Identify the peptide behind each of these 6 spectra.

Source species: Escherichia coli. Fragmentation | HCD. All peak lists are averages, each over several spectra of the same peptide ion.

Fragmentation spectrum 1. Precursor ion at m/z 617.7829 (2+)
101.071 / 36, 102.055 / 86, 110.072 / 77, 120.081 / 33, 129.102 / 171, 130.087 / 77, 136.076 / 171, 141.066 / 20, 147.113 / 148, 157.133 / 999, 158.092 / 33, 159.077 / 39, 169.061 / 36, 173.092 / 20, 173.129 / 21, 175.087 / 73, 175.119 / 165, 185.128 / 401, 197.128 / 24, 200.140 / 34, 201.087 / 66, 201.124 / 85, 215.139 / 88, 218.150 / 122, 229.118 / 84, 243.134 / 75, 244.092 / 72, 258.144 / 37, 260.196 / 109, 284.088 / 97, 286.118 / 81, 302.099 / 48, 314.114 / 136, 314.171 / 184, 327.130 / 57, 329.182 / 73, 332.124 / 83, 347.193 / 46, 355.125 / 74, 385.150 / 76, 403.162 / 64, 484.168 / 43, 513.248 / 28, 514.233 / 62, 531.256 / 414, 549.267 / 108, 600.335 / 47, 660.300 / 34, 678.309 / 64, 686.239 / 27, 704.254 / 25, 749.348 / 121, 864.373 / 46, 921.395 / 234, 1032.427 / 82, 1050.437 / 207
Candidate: ALEGDAEWE[Oxidation]AK [high]
Mods: oxidation on E9; Formula: C53H79N13O21; Matched intensity: 75%; Residues the ladder does not order: A1-L2, W8-E9
Ion assignments:
101.071 / 36 n/a, 102.055 / 86 Imm-E, 110.072 / 77 n/a, 120.081 / 33 n/a, 129.102 / 171 y1-H2O, 130.087 / 77 y1-NH3, 136.076 / 171 n/a, 141.066 / 20 n/a, 147.113 / 148 y1, 157.133 / 999 a2, 158.092 / 33 n/a, 159.077 / 39 n/a, 169.061 / 36 n/a, 173.092 / 20 internal-AE-CO, 173.129 / 21 n/a, 175.087 / 73 n/a, 175.119 / 165 n/a, 185.128 / 401 b2, 197.128 / 24 n/a, 200.140 / 34 y2-H2O, 201.087 / 66 internal-AE, 201.124 / 85 y2-NH3, 215.139 / 88 internal-LE-CO, 218.150 / 122 y2, 229.118 / 84 n/a, 243.134 / 75 internal-LE, 244.092 / 72 internal-GDA, 258.144 / 37 n/a, 260.196 / 109 n/a, 284.088 / 97 internal-EGD-H2O, 286.118 / 81 n/a, 302.099 / 48 internal-EGD, 314.114 / 136 internal-WE[Oxidation]-H2O, 314.171 / 184 b3, 327.130 / 57 n/a, 329.182 / 73 n/a, 332.124 / 83 internal-WE[Oxidation], 347.193 / 46 n/a, 355.125 / 74 n/a, 385.150 / 76 internal-WE[Oxidation]A-H2O, 403.162 / 64 internal-WE[Oxidation]A, 484.168 / 43 n/a, 513.248 / 28 n/a, 514.233 / 62 n/a, 531.256 / 414 y4-H2O, 549.267 / 108 y4, 600.335 / 47 n/a, 660.300 / 34 y5-H2O, 678.309 / 64 y5, 686.239 / 27 n/a, 704.254 / 25 n/a, 749.348 / 121 y6, 864.373 / 46 y7, 921.395 / 234 y8, 1032.427 / 82 y9-H2O, 1050.437 / 207 y9

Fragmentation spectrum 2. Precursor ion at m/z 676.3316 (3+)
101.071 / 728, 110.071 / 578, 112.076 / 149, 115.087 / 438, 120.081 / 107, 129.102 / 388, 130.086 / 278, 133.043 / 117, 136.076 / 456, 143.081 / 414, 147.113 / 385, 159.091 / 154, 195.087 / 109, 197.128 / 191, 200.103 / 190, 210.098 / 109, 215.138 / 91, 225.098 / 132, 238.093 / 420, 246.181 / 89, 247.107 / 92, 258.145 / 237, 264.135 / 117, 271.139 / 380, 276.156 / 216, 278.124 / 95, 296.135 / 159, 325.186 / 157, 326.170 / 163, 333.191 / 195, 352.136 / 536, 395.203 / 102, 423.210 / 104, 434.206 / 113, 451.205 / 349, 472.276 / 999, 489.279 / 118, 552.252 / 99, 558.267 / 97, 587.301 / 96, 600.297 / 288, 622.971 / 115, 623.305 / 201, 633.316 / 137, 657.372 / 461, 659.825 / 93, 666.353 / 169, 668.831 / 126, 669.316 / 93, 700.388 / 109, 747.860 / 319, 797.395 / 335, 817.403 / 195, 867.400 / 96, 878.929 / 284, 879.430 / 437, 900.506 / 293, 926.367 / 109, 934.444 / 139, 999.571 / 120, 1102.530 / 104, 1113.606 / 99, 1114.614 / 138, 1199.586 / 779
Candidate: AAQYVASHPGEVC[Carbamidomethyl]PAK[Formyl]WK [high]
Mods: carbamidomethylation on C13 and formylation on K16; Formula: C91H135N25O26S; Matched intensity: 62%; Residues the ladder does not order: A6-S7, G10-V12, P14-A15
Ion assignments:
101.071 / 728 Imm-Q, 110.071 / 578 Imm-H, 112.076 / 149 n/a, 115.087 / 438 a2, 120.081 / 107 n/a, 129.102 / 388 y1-H2O, 130.086 / 278 y1-NH3, 133.043 / 117 Imm-C(cam), 136.076 / 456 Imm-Y, 143.081 / 414 b2, 147.113 / 385 y1, 159.091 / 154 Imm-W, 195.087 / 109 n/a, 197.128 / 191 n/a, 200.103 / 190 internal-AQ, 210.098 / 109 n/a, 215.138 / 91 n/a, 225.098 / 132 internal-SH, 238.093 / 420 n/a, 246.181 / 89 n/a, 247.107 / 92 n/a, 258.145 / 237 internal-VAS, 264.135 / 117 n/a, 271.139 / 380 b3, 276.156 / 216 n/a, 278.124 / 95 internal-ASH-H2O, 296.135 / 159 internal-ASH, 325.186 / 157 internal-PAK[Formyl], 326.170 / 163 n/a, 333.191 / 195 y2, 352.136 / 536 n/a, 395.203 / 102 internal-VASH, 423.210 / 104 n/a, 434.206 / 113 b4, 451.205 / 349 n/a, 472.276 / 999 n/a, 489.279 / 118 y3, 552.252 / 99 n/a, 558.267 / 97 n/a, 587.301 / 96 n/a, 600.297 / 288 y10++, 622.971 / 115 n/a, 623.305 / 201 n/a, 633.316 / 137 n/a, 657.372 / 461 y5, 659.825 / 93 y11-H2O++, 666.353 / 169 n/a, 668.831 / 126 y11++, 669.316 / 93 n/a, 700.388 / 109 n/a, 747.860 / 319 y13++, 797.395 / 335 y14++, 817.403 / 195 y6, 867.400 / 96 n/a, 878.929 / 284 y15++, 879.430 / 437 y15++ M+1, 900.506 / 293 n/a, 926.367 / 109 n/a, 934.444 / 139 y16-NH3++, 999.571 / 120 n/a, 1102.530 / 104 y9, 1113.606 / 99 n/a, 1114.614 / 138 n/a, 1199.586 / 779 y10

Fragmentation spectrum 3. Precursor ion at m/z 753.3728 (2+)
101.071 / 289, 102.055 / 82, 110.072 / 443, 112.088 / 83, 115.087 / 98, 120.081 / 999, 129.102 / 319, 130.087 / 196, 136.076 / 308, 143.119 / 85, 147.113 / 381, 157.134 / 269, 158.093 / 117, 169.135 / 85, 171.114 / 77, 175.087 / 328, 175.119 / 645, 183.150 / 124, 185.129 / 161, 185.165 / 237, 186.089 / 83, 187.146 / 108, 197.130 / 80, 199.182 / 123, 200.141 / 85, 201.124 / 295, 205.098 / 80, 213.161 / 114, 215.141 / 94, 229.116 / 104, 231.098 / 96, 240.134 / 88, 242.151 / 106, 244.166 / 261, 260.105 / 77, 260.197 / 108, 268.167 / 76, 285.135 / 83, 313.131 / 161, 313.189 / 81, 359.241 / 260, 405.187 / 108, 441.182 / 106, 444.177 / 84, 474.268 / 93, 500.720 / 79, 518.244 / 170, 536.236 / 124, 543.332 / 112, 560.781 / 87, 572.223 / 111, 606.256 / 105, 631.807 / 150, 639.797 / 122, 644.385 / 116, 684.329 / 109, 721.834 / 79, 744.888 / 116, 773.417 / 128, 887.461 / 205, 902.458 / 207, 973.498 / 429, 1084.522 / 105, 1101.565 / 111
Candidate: [Methyl]-FGWQAEEAVDIAR [high]
Mods: methylation on the N-terminus; Formula: C68H100N18O21; Matched intensity: 32%; Residues the ladder does not order: F1-W3, E7-V9, I11-A12
Ion assignments:
101.071 / 289 Imm-Q, 102.055 / 82 Imm-E, 110.072 / 443 n/a, 112.088 / 83 Imm-R-NH3, 115.087 / 98 n/a, 120.081 / 999 Imm-F, 129.102 / 319 n/a, 130.087 / 196 n/a, 136.076 / 308 n/a, 143.119 / 85 n/a, 147.113 / 381 n/a, 157.134 / 269 n/a, 158.093 / 117 y1-NH3, 169.135 / 85 n/a, 171.114 / 77 n/a, 175.087 / 328 n/a, 175.119 / 645 y1, 183.150 / 124 n/a, 185.129 / 161 n/a, 185.165 / 237 n/a, 186.089 / 83 n/a, 187.146 / 108 n/a, 197.130 / 80 n/a, 199.182 / 123 n/a, 200.141 / 85 n/a, 201.124 / 295 n/a, 205.098 / 80 n/a, 213.161 / 114 n/a, 215.141 / 94 n/a, 229.116 / 104 n/a, 231.098 / 96 n/a, 240.134 / 88 n/a, 242.151 / 106 n/a, 244.166 / 261 n/a, 260.105 / 77 n/a, 260.197 / 108 n/a, 268.167 / 76 n/a, 285.135 / 83 n/a, 313.131 / 161 n/a, 313.189 / 81 n/a, 359.241 / 260 y3, 405.187 / 108 n/a, 441.182 / 106 n/a, 444.177 / 84 n/a, 474.268 / 93 y4, 500.720 / 79 n/a, 518.244 / 170 n/a, 536.236 / 124 n/a, 543.332 / 112 n/a, 560.781 / 87 n/a, 572.223 / 111 n/a, 606.256 / 105 n/a, 631.807 / 150 n/a, 639.797 / 122 n/a, 644.385 / 116 n/a, 684.329 / 109 n/a, 721.834 / 79 n/a, 744.888 / 116 n/a, 773.417 / 128 y7, 887.461 / 205 n/a, 902.458 / 207 y8, 973.498 / 429 y9, 1084.522 / 105 y10-NH3, 1101.565 / 111 y10

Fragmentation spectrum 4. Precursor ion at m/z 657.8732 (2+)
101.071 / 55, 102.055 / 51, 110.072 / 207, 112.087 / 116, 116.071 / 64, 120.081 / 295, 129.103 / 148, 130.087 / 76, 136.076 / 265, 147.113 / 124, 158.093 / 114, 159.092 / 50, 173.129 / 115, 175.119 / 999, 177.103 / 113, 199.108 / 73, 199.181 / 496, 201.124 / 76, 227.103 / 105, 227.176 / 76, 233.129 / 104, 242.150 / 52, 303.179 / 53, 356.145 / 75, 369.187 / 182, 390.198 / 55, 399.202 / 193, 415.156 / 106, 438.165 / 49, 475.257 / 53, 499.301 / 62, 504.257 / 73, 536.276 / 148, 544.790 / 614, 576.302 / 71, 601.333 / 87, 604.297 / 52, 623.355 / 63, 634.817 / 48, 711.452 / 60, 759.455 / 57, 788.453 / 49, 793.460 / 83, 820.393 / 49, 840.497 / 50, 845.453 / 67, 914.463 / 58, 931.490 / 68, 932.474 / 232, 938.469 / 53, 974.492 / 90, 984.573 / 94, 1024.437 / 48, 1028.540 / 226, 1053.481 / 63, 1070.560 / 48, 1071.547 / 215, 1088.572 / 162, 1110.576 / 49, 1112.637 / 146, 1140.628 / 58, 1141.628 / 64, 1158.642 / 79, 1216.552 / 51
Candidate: LIPEELVPVQR + a sodium ion in place of a proton (+21.982 Da) (site open) [high]
Ion assignments:
101.071 / 55 Imm-Q, 102.055 / 51 Imm-E, 110.072 / 207 n/a, 112.087 / 116 Imm-R-NH3, 116.071 / 64 n/a, 120.081 / 295 n/a, 129.103 / 148 n/a, 130.087 / 76 n/a, 136.076 / 265 n/a, 147.113 / 124 n/a, 158.093 / 114 y1-NH3, 159.092 / 50 n/a, 173.129 / 115 n/a, 175.119 / 999 y1, 177.103 / 113 n/a, 199.108 / 73 n/a, 199.181 / 496 a2, 201.124 / 76 n/a, 227.103 / 105 n/a, 227.176 / 76 b2, 233.129 / 104 n/a, 242.150 / 52 n/a, 303.179 / 53 y2, 356.145 / 75 n/a, 369.187 / 182 n/a, 390.198 / 55 n/a, 399.202 / 193 n/a, 415.156 / 106 n/a, 438.165 / 49 n/a, 475.257 / 53 b4, 499.301 / 62 y4, 504.257 / 73 n/a, 536.276 / 148 y9-NH3++, 544.790 / 614 y9++, 576.302 / 71 a5, 601.333 / 87 y10++, 604.297 / 52 b5, 623.355 / 63 n/a, 634.817 / 48 n/a, 711.452 / 60 y6, 759.455 / 57 n/a, 788.453 / 49 n/a, 793.460 / 83 n/a, 820.393 / 49 n/a, 840.497 / 50 y7, 845.453 / 67 n/a, 914.463 / 58 n/a, 931.490 / 68 n/a, 932.474 / 232 n/a, 938.469 / 53 n/a, 974.492 / 90 y8-NH3, 984.573 / 94 n/a, 1024.437 / 48 n/a, 1028.540 / 226 n/a, 1053.481 / 63 n/a, 1070.560 / 48 y9-H2O, 1071.547 / 215 y9-NH3, 1088.572 / 162 y9, 1110.576 / 49 n/a, 1112.637 / 146 a10, 1140.628 / 58 b10, 1141.628 / 64 b10 M+1, 1158.642 / 79 n/a, 1216.552 / 51 n/a

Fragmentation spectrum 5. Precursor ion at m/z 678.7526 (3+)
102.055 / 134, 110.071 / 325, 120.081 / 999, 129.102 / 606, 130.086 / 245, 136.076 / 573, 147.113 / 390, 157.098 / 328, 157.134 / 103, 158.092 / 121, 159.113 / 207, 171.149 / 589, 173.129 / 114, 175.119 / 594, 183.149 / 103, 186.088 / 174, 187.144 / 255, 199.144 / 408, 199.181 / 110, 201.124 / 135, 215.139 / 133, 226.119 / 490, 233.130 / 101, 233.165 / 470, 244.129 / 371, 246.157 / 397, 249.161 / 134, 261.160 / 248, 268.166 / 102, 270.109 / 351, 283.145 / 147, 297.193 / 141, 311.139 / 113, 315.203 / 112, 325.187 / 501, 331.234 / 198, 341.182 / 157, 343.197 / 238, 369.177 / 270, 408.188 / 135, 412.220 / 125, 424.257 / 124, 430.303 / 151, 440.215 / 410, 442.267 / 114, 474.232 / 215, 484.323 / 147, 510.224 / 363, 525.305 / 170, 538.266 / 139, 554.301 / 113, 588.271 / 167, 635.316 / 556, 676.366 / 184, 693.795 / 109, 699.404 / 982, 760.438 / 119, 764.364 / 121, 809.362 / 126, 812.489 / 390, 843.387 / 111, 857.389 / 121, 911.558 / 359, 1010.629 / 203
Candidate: KAVLNRGVSVVVLPGDVALK [fairly high]
Mods: none; Formula: C92H164N26O25; Matched intensity: 21%; Residues the ladder does not order: K1-V10, P14-D16, A18-L19
Ion assignments:
102.055 / 134 n/a, 110.071 / 325 n/a, 120.081 / 999 n/a, 129.102 / 606 y1-H2O, 130.086 / 245 y1-NH3, 136.076 / 573 n/a, 147.113 / 390 y1, 157.098 / 328 n/a, 157.134 / 103 n/a, 158.092 / 121 n/a, 159.113 / 207 n/a, 171.149 / 589 n/a, 173.129 / 114 n/a, 175.119 / 594 n/a, 183.149 / 103 n/a, 186.088 / 174 n/a, 187.144 / 255 n/a, 199.144 / 408 n/a, 199.181 / 110 n/a, 201.124 / 135 n/a, 215.139 / 133 n/a, 226.119 / 490 n/a, 233.130 / 101 n/a, 233.165 / 470 n/a, 244.129 / 371 n/a, 246.157 / 397 n/a, 249.161 / 134 n/a, 261.160 / 248 n/a, 268.166 / 102 n/a, 270.109 / 351 n/a, 283.145 / 147 n/a, 297.193 / 141 n/a, 311.139 / 113 n/a, 315.203 / 112 n/a, 325.187 / 501 n/a, 331.234 / 198 y3, 341.182 / 157 n/a, 343.197 / 238 n/a, 369.177 / 270 n/a, 408.188 / 135 n/a, 412.220 / 125 n/a, 424.257 / 124 n/a, 430.303 / 151 y4, 440.215 / 410 n/a, 442.267 / 114 n/a, 474.232 / 215 n/a, 484.323 / 147 n/a, 510.224 / 363 n/a, 525.305 / 170 n/a, 538.266 / 139 n/a, 554.301 / 113 n/a, 588.271 / 167 n/a, 635.316 / 556 n/a, 676.366 / 184 n/a, 693.795 / 109 n/a, 699.404 / 982 y7, 760.438 / 119 n/a, 764.364 / 121 n/a, 809.362 / 126 n/a, 812.489 / 390 y8, 843.387 / 111 n/a, 857.389 / 121 n/a, 911.558 / 359 y9, 1010.629 / 203 y10

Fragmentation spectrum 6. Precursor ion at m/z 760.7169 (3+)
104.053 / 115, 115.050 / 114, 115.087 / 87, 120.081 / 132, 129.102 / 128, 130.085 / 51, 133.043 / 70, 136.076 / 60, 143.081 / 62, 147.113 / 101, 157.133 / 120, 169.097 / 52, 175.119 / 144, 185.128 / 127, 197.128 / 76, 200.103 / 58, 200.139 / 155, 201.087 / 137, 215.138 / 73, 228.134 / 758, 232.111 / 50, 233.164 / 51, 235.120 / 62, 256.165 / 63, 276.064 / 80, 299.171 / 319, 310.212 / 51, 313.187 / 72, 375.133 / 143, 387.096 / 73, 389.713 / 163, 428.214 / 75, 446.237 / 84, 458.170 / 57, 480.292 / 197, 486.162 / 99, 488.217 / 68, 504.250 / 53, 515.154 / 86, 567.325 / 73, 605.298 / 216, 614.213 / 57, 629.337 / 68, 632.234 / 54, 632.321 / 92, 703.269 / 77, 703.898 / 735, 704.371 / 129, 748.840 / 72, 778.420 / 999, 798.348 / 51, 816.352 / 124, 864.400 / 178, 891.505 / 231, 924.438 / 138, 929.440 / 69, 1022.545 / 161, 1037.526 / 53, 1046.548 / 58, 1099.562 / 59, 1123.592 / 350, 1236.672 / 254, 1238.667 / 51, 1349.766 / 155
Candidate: AIAEQC[Carbamidomethyl]D[Carboxy]VIITMLPNSPHVK [high]
Mods: carbamidomethylation on C6 and carboxylation on D7; Formula: C98H162N26O32S2; Matched intensity: 38%; Residues the ladder does not order: A1-I2, E4-V8, P14-N15, P17-V19
Ion assignments:
104.053 / 115 Imm-M, 115.050 / 114 n/a, 115.087 / 87 n/a, 120.081 / 132 n/a, 129.102 / 128 y1-H2O, 130.085 / 51 y1-NH3, 133.043 / 70 Imm-C(cam), 136.076 / 60 n/a, 143.081 / 62 n/a, 147.113 / 101 y1, 157.133 / 120 a2, 169.097 / 52 n/a, 175.119 / 144 n/a, 185.128 / 127 b2, 197.128 / 76 n/a, 200.103 / 58 n/a, 200.139 / 155 n/a, 201.087 / 137 n/a, 215.138 / 73 n/a, 228.134 / 758 n/a, 232.111 / 50 n/a, 233.164 / 51 n/a, 235.120 / 62 n/a, 256.165 / 63 b3, 276.064 / 80 n/a, 299.171 / 319 n/a, 310.212 / 51 n/a, 313.187 / 72 n/a, 375.133 / 143 n/a, 387.096 / 73 n/a, 389.713 / 163 y7++, 428.214 / 75 n/a, 446.237 / 84 n/a, 458.170 / 57 n/a, 480.292 / 197 y4, 486.162 / 99 n/a, 488.217 / 68 n/a, 504.250 / 53 n/a, 515.154 / 86 n/a, 567.325 / 73 y5, 605.298 / 216 n/a, 614.213 / 57 n/a, 629.337 / 68 n/a, 632.234 / 54 n/a, 632.321 / 92 internal-PNSPHV, 703.269 / 77 n/a, 703.898 / 735 n/a, 704.371 / 129 n/a, 748.840 / 72 n/a, 778.420 / 999 y7, 798.348 / 51 n/a, 816.352 / 124 n/a, 864.400 / 178 n/a, 891.505 / 231 y8, 924.438 / 138 n/a, 929.440 / 69 n/a, 1022.545 / 161 y9, 1037.526 / 53 n/a, 1046.548 / 58 n/a, 1099.562 / 59 n/a, 1123.592 / 350 y10, 1236.672 / 254 y11, 1238.667 / 51 n/a, 1349.766 / 155 y12